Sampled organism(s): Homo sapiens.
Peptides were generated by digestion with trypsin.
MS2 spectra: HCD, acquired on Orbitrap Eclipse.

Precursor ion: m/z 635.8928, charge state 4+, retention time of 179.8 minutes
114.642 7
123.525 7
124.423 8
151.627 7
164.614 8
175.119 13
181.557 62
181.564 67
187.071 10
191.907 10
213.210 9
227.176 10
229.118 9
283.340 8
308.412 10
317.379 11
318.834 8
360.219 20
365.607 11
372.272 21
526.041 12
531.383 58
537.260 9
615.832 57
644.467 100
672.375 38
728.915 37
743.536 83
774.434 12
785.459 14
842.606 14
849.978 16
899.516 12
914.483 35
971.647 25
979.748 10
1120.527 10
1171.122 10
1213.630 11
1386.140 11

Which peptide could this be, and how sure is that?
[TMTpro]-LLIVVELLLGEIPDRLQFR, 0.99

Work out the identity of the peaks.
175.12: y1; 187.07: int. GE; 227.18: int. LI; 229.12: int. VE; 360.22: y5++; 531.38: b2; 615.83: y10++; 644.47: b3; 672.38: y11++; 728.92: y12++; 743.54: b4; 785.46: y13++; 842.61: b5; 849.98: y14++; 899.52: y15++; 914.48: y7-NH3; 971.65: b6; 1213.63: y10-NH3